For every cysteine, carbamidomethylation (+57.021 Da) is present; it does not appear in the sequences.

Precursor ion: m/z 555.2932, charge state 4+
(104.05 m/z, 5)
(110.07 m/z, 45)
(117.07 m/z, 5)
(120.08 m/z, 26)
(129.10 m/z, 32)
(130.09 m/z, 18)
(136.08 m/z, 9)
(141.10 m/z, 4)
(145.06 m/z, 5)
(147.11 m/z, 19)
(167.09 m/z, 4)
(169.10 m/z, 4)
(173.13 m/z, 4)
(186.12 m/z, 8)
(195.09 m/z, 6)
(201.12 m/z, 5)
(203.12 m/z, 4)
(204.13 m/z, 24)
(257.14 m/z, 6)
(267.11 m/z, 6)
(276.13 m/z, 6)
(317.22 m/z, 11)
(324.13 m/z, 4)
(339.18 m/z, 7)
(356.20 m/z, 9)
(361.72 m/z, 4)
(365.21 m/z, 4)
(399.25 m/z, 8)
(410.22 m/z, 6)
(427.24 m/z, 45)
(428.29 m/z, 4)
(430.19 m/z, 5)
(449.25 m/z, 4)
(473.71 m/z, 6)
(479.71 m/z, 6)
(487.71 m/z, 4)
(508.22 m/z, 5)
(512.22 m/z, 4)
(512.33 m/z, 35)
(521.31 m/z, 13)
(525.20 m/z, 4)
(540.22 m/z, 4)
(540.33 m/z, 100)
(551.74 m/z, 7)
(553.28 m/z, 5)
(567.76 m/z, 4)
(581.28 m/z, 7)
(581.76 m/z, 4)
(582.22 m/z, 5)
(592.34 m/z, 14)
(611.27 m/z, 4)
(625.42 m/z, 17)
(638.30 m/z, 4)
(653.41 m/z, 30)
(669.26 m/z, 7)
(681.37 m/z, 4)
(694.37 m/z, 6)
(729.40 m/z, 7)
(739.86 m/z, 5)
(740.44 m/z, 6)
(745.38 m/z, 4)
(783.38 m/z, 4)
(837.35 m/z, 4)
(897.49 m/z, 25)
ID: (carb)-GRVALLSGGGSGHEPAHAGFIGK, fairly high, 90%
PTMs: carbamylation on the N-terminus | Mass error: +1.5 ppm | Share of listed intensity explained: 84% | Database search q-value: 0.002 | Source protein: Triokinase/FMN cyclase (Tkfc, Q8VC30) | Precursor neutral mass: 2217.144 Da
Interpreted peaks: 110.07 is Imm-H, 117.07 is internal SG-CO, 120.08 is Imm-F, 129.10 is y1-H2O+, 130.09 is y1-NH3+, 141.10 is internal PA-CO, 145.06 is internal SG, 147.11 is y1+, 167.09 is internal GH-CO, 169.10 is internal PA, 173.13 is internal LS-CO, 186.12 is y2-H2O+, 195.09 is internal GH, 201.12 is internal LS, 204.13 is y2+, 257.14 is b2+, 267.11 is internal HE, 276.13 is internal AGF, 317.22 is y3+, 324.13 is internal GHE, 339.18 is b3-NH3+, 356.20 is b3+, 361.72 is b7-H2O++, 365.21 is y7++, 399.25 is a4+, 410.22 is b4-NH3+, 427.24 is b4+, 449.25 is y9++, 512.33 is a5+, 521.31 is y5+, 540.33 is b5+, 581.28 is internal PAHAGF, 592.34 is y6+, 625.42 is a6+, 653.41 is b6+, 729.40 is y7+, 739.86 is y16++, 740.44 is b7+, 745.38 is b16++, 783.38 is y17++, 897.49 is y9+

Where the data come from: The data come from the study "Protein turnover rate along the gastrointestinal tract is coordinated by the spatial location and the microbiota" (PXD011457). Source species: Mus musculus. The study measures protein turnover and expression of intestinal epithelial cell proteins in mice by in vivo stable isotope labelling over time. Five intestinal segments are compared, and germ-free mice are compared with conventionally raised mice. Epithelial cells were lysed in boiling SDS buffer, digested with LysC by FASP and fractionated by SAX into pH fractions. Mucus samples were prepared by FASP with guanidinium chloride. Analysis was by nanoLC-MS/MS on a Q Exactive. The sample: fraction: SAX fraction pH 11. The fragmentation method was HCD.